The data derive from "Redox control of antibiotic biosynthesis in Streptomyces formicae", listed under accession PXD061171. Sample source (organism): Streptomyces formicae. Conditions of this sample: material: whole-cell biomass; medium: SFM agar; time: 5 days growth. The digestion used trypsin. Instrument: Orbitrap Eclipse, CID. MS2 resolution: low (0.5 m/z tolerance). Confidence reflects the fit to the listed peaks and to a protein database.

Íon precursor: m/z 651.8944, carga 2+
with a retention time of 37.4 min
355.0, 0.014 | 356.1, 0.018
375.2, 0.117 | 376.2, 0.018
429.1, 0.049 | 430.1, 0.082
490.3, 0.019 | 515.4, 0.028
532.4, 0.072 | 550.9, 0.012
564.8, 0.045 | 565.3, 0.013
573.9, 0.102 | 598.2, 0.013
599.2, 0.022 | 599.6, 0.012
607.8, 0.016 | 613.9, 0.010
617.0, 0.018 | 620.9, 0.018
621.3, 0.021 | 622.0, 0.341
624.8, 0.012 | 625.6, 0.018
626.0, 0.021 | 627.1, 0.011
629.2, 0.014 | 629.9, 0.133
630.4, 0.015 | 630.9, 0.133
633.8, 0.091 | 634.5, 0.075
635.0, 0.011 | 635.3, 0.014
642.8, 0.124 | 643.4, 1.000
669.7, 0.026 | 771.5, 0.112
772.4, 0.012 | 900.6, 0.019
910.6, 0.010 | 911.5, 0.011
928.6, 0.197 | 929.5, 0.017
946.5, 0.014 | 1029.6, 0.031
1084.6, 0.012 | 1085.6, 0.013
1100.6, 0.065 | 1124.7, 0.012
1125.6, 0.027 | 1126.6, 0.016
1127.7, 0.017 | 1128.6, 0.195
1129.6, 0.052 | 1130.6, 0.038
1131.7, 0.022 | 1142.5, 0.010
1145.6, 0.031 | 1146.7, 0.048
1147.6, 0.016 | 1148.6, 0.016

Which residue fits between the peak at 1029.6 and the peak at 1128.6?
The match is valine (V): gap 99.0, residue mass 99.1.

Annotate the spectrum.
375.2 [y3], 771.5 [y7], 532.4 [b2], 928.6 [b6], 1029.6 [b7], 1128.6 [b8], 564.8 [b8++], 515.4 [b2-NH3], 1100.6 [a8], 642.8 [p-H2O++], 772.4 [y7 isotope], 929.5 [b6 isotope], 1129.6 [b8 isotope]

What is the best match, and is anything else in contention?
#1 (tmtpro)-ARPVAETVR - 0.98

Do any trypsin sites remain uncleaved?
No.

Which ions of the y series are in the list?
y3 and y7.

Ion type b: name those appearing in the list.
b2, b6, b7 and b8.